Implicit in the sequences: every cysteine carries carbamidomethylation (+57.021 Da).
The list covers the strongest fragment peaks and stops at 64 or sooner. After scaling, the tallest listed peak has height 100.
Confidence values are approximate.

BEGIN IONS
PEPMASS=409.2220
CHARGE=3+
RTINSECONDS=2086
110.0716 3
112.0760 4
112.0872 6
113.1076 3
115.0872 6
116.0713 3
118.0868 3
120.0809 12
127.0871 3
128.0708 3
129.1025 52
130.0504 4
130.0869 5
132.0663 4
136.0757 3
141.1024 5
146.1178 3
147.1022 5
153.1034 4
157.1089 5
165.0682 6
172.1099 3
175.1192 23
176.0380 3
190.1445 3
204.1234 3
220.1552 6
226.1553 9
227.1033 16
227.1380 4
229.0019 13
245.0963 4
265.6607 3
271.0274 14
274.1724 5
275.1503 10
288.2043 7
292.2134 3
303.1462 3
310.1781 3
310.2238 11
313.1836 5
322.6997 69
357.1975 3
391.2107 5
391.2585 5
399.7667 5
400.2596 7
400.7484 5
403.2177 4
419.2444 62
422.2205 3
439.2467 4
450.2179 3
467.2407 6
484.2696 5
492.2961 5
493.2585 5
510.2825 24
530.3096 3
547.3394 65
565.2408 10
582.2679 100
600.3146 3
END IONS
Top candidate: RYFDPKMLR (99%)
Theoretical neutral mass: 1224.6437 Da; Precursor mass error: +0.3 ppm; Matched intensity: 58%; Backbone bonds with an ion: 6 of 8; From protein: Sec1 family domain-containing protein 1 (SCFD1, Q8WVM8); Protein's organism: Homo sapiens; Residues whose order the peaks leave open: R1-F3
Assigned peaks: 112.0872 = imm R-NH3; 120.0809 = imm F; 136.0757 = imm Y; 157.1089 = y(1)-H2O; 175.1192 = y(1); 226.1553 = internal-PK; 265.6607 = y(4)-NH3^2; 274.1724 = y(4)^2; 288.2043 = y(2); 303.1462 = b(2)-NH3; 322.6997 = y(5)^2; 357.1975 = internal-PKM; 403.2177 = precursor-H2O^3; 419.2444 = y(3); 439.2467 = a(3); 450.2179 = b(3)-NH3; 467.2407 = b(3); 530.3096 = y(4)-NH3; 547.3394 = y(4); 565.2408 = b(4)-NH3; 582.2679 = b(4)

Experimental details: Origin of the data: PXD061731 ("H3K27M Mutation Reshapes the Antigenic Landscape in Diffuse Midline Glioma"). Origin (species): Homo sapiens. The study asks how the H3K27M histone mutation shapes HLA class I peptide presentation in paediatric diffuse midline glioma. Patient-derived H3K27M-mutant cell lines and isogenic lines with the mutant allele knocked out were profiled by immunopeptidomics, basal and after IFN-gamma stimulation. This subset holds the untreated BT245 parental and knockout samples, each as two acetonitrile fraction pools. The sample: strain: BT245; material: cells; genotype: H3K27M mutant (parental); health: diffuse midline glioma, H3K27-altered; treatment: untreated; medium: tumour stem medium; extract: HLA class I immunoprecipitation (W6/32). Proteolytic digestion was not part of the sample preparation. Peptides were fragmented with HCD and the spectra were recorded on Orbitrap Exploris 480.